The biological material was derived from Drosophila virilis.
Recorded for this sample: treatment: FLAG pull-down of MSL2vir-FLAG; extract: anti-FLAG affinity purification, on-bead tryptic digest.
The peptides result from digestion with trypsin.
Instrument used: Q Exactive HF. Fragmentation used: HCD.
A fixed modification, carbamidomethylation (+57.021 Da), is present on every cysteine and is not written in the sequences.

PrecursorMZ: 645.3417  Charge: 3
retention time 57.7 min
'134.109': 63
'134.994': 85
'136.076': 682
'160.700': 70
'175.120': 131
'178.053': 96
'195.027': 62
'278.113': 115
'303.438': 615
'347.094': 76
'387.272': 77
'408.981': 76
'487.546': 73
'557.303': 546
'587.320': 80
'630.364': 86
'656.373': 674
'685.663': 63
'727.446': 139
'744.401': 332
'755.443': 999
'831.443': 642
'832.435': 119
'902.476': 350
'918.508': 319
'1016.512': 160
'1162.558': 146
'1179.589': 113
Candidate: TRIADVVYNASNNELVR - 99%
Precursor error: +0.8 ppm | Bond coverage: 10 of 16 | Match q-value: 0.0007 | Order not shown by the fragments: T1-D5, N13-E14, L15-V16
Peak annotations:
| m/z | ion |
|---|---|
| 755.443 | b7 |
| 136.076 | immonium Y |
| 656.373 | b6 |
| 831.443 | y7 |
| 557.303 | b5 |
| 902.476 | y8 |
| 744.401 | y6 |
| 918.508 | b8 |
| 1016.512 | y9 |
| 1162.558 | y10-17 |
| 727.446 | a7 |
| 175.120 | y1 |
| 278.113 | internal YN |
| 1179.589 | y10 |
| 630.364 | y5 |
| 387.272 | y3 |